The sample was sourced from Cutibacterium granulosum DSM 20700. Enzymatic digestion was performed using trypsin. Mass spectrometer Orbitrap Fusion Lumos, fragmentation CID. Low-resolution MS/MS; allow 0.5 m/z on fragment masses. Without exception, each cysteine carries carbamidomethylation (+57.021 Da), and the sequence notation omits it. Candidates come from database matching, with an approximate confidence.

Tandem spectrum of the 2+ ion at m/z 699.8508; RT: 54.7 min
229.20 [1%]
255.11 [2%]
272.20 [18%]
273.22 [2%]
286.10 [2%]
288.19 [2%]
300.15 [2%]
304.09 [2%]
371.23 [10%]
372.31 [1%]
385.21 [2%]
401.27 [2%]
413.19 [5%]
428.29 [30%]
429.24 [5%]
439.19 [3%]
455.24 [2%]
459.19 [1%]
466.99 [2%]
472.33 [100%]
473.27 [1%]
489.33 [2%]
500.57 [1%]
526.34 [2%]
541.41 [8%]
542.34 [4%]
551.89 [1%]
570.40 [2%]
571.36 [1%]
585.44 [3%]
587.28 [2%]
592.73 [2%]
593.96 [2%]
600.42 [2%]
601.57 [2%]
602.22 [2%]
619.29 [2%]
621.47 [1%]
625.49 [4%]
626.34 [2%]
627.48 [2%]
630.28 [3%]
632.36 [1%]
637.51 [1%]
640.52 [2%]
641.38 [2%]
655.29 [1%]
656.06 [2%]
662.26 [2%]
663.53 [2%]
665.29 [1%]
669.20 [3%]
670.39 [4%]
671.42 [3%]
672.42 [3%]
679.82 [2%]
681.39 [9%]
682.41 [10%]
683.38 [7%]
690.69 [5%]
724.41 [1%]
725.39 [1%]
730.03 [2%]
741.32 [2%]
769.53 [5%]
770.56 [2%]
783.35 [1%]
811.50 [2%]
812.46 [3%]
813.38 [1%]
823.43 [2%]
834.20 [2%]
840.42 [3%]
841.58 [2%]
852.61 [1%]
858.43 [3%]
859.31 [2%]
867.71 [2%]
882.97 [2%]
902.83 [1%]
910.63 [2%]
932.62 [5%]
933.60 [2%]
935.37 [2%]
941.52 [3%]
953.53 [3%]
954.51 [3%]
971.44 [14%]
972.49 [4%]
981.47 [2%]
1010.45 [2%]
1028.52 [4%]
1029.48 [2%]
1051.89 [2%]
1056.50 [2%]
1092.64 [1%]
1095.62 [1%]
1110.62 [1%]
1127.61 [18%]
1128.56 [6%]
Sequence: STDYYEVLGVPR
Probability: 99%
Mods: none; Mass error: +3.1 ppm; Backbone bonds with an ion: 7 of 11; Source protein: Chaperone protein DnaJ (dnaJ, U1F3L4); Measured neutral mass: 1397.687 Da; Residues the ladder does not order: S1-D3, E6-V7, P11-R12
Labelled peaks: 428.29 = y4 | 272.20 = y2 | 1127.61 = b10 | 971.44 = b8 | 371.23 = y3 | 541.41 = y5 | 1128.56 = b10 M+1 | 429.24 = y4 M+1 | 769.53 = y7 | 932.62 = y8 | 1028.52 = b9 | 542.34 = y5 M+1 | 972.49 = b8 M+1 | 630.28 = b5 | 858.43 = b7 | 840.42 = b7-H2O | 953.53 = b8-H2O | 439.19 = a4 | 286.10 = b3-H2O | 741.32 = b6-H2O | 770.56 = y7 M+1 | 1029.48 = b9 M+1 | 304.09 = b3 | 933.60 = y8 M+1 | 1010.45 = b9-H2O | 859.31 = b7 M+1 | 841.58 = b7-H2O M+1 | 372.31 = y3 M+1